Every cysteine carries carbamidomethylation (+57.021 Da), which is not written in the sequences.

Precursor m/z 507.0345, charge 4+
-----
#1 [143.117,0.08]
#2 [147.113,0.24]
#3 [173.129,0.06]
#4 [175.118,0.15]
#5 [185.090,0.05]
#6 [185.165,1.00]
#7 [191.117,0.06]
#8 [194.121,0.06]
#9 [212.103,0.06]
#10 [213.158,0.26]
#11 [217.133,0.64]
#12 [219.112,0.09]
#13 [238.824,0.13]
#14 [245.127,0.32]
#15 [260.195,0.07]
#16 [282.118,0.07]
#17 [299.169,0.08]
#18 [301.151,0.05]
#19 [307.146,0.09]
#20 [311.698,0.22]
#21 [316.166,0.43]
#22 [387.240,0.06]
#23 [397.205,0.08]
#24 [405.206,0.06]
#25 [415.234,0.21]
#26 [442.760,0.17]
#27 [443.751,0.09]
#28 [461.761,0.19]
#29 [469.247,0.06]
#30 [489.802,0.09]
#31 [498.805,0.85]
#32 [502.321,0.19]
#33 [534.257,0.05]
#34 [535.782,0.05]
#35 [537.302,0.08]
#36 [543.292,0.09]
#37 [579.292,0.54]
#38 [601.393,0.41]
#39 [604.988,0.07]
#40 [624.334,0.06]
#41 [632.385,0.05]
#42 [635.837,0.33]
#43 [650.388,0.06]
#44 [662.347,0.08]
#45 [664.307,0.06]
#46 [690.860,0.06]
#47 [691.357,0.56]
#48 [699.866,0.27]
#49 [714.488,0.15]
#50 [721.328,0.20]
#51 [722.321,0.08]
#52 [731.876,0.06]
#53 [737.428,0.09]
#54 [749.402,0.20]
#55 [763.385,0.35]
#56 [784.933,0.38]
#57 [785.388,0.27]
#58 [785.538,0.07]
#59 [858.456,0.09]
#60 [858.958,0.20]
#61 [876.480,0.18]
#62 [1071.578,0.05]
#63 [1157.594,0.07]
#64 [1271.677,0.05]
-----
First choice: LVPFAVQLSGHLTKETER
Reliability: 99%
Close rivals: none
Mods: none
Theoretical neutral mass: 2024.1055 Da
Species: Rattus norvegicus
Order not shown by the fragments: L1-V2, G10-H11, T16-E17
Assignments: 175.118 y1; 185.165 a2; 191.117 int. FA-CO; 213.158 b2; 217.133 int. PF-CO; 219.112 int. FA; 245.127 int. PF; 282.118 int. SGH; 299.169 int. AVQ; 316.166 int. PFA; 405.206 y3; 415.234 int. VPFA; 534.257 y4; 535.782 y9++; 543.292 int. PFAVQ; 579.292 y10++; 604.988 y16+++; 635.837 y11++; 662.347 y5; 690.860 y12-H2O++; 691.357 y12-NH3++; 699.866 y12++; 737.428 b7-H2O; 749.402 y13++; 763.385 y6; 784.933 y14++; 858.456 y15++; 876.480 y7; 1157.594 y10

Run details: Species of origin: Rattus norvegicus. Sample details: treatment: vehicle (DMSO); dose: 0 µM (1% DMSO); time: 24 h. The protease here was trypsin. Instrument of acquisition: Q Exactive.